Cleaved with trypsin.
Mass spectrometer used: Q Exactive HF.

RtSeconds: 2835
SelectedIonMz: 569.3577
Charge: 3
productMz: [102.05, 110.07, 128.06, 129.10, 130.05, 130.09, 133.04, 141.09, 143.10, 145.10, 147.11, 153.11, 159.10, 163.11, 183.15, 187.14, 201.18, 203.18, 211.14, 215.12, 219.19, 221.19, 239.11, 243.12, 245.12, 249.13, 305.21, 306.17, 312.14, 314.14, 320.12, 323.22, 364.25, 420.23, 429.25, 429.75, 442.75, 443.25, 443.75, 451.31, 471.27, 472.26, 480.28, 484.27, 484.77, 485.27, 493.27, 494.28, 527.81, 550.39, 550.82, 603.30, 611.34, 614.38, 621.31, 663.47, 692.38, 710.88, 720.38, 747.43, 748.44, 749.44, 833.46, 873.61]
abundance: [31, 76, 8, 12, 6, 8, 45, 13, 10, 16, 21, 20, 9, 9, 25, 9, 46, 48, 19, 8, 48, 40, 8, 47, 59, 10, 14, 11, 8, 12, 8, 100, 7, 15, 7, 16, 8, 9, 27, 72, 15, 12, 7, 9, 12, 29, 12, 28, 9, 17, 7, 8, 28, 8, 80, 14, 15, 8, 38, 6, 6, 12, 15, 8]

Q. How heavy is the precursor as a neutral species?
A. From (m/z − 1.00728) × 3 we get 1705.051 Da.

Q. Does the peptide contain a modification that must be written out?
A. Yes. On the peptide: an iTRAQ 8-plex tag on the N-terminus and an iTRAQ 8-plex tag on K10.

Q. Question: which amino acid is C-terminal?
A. K, that is, lysine.

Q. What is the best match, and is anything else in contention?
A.
#1 (itraq8)-DSNVLPIIVK(itraq8) (firm, 99%)

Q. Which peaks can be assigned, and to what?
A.
305.21 → cleaved tag
420.23 → b1
451.31 → y1
550.39 → y2
603.30 → b3-H2O
621.31 → b3
663.47 → y3
692.38 → a4
720.38 → b4
833.46 → b5
873.61 → y5

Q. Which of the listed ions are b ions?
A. b1, b3, b4 and b5.